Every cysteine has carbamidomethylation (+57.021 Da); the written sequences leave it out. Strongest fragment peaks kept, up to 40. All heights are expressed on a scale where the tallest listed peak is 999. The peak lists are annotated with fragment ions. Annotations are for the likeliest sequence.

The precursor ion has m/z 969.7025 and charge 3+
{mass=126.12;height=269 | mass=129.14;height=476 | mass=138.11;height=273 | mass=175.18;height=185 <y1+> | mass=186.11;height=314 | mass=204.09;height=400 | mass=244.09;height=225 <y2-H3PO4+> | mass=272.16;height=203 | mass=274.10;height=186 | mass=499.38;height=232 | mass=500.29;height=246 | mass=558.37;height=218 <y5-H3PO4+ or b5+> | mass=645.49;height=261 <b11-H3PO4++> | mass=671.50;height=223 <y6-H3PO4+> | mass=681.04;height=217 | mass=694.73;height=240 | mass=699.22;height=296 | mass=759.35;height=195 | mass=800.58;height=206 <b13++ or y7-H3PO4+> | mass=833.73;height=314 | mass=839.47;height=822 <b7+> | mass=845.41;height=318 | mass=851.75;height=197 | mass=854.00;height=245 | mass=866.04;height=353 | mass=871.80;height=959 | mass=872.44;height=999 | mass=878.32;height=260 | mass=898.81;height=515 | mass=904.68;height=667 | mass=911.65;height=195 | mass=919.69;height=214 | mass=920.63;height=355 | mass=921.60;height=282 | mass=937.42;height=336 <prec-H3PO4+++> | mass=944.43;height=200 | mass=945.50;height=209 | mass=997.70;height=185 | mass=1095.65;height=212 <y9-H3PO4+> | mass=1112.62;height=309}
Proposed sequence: KANDES[Phospho]NEHS[Phospho]DVIDS[Phospho]QELSKVS[Phospho]R
Reliability: 60%
Other candidates: KANDES[Phospho]NEHS[Phospho]DVIDS[Phospho]QELS[Phospho]KVSR - 30%; KANDES[Phospho]NEHS[Phospho]DVIDSQELS[Phospho]KVS[Phospho]R - 5%
The site of the modification is ambiguous.
Protein match: Osteopontin (SPP1, P10451)
Location: 249-271
Measured neutral mass: 2906.086 Da

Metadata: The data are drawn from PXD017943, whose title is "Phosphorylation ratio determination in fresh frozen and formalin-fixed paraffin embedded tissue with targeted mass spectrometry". Derived from Homo sapiens. Conditions of this sample: material: fresh frozen brain tissue; clinical group: normal brain. These spectra were measured on Orbitrap Fusion Lumos. Expect fragment mass errors of up to 0.5 m/z.